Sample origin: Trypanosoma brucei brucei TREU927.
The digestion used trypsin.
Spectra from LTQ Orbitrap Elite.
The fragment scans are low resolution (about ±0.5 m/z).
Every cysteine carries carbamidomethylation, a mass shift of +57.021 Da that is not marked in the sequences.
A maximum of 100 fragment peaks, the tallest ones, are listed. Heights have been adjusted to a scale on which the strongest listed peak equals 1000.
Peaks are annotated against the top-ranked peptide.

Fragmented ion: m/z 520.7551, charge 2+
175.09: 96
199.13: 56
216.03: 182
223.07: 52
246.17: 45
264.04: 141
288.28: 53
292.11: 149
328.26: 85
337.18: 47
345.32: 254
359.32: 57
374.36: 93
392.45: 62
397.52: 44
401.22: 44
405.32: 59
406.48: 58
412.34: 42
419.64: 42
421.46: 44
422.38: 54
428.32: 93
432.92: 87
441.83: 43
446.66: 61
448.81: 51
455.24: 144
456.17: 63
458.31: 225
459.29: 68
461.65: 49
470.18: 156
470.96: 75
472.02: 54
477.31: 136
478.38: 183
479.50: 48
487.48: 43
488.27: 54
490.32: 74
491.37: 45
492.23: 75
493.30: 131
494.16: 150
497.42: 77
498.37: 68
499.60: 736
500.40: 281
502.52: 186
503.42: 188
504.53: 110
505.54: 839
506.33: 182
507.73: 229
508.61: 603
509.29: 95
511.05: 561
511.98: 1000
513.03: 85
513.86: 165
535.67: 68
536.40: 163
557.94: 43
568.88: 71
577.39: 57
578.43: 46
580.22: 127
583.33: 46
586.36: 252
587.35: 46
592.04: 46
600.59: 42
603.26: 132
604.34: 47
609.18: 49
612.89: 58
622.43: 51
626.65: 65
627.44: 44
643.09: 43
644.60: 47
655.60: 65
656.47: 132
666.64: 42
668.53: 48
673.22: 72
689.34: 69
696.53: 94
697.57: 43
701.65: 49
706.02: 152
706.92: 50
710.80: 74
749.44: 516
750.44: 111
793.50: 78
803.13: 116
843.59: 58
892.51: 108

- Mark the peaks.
  175.09: y1+ +R; 288.28: y2+ +I; 345.32: y3+ +G; 458.31: y4+ +L; 586.36: y5+ +Q; 749.44: y6+ +Y; 292.11: b2+ +CM; 455.24: b3+ +Y; 583.33: b4+ +Q; 328.26: y3-NH3+; 264.04: a2+; 511.98: p-H2O++; 459.29: y4+ isotope; 587.35: y5+ isotope; 750.44: y6+ isotope

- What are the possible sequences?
  1. CMYQLGIR	0.99

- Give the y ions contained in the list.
  y1, y2, y3, y4, y5 and y6.

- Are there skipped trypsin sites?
  Zero.

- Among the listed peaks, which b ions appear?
  b2, b3 and b4.